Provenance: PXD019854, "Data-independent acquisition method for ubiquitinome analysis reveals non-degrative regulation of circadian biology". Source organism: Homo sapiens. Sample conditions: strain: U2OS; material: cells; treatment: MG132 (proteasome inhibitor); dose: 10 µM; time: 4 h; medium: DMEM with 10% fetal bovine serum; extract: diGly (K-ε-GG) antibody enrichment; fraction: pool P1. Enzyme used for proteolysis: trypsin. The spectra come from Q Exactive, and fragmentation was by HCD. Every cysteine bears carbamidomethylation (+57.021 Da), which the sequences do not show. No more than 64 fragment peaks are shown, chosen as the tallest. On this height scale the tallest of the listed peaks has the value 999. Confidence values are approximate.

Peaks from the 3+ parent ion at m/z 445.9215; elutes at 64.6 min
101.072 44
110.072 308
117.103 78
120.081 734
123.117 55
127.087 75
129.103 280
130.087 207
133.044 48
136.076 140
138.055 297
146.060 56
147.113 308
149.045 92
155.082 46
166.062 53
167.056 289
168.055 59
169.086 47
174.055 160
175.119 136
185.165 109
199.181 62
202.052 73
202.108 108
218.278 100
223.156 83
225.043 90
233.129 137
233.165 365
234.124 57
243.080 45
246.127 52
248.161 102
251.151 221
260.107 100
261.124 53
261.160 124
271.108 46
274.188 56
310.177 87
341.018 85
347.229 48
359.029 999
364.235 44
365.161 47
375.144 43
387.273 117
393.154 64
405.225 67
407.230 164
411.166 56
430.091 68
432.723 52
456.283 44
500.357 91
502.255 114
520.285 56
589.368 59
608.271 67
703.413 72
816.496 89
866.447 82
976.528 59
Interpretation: FIVCLNK[GG]VTK, 0.99
Mods: a diglycine remnant of ubiquitin on K7
Chemical formula: C60H102N16O16S
Calculated mass: 1334.7380 Da
Mass error: +3.5 ppm
Share of listed intensity explained: 32%
Bond coverage: 8 of 9
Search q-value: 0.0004
Protein match: DNA-dependent protein kinase catalytic subunit (PRKDC, P78527)
Location: 2360-2369
Order not shown by the fragments: F1-I2
Fragment matches: 120.081 = F immonium | 233.165 = a2 | 147.113 = y1 | 129.103 = y1-H2O | 130.087 = y1-NH3 | 261.160 = b2 | 502.255 = b4-H2O | 248.161 = y2 | 816.496 = y6 | 703.413 = y5 | 589.368 = y4 | 976.528 = y7 | 133.044 = C(cam) immonium | 347.229 = y3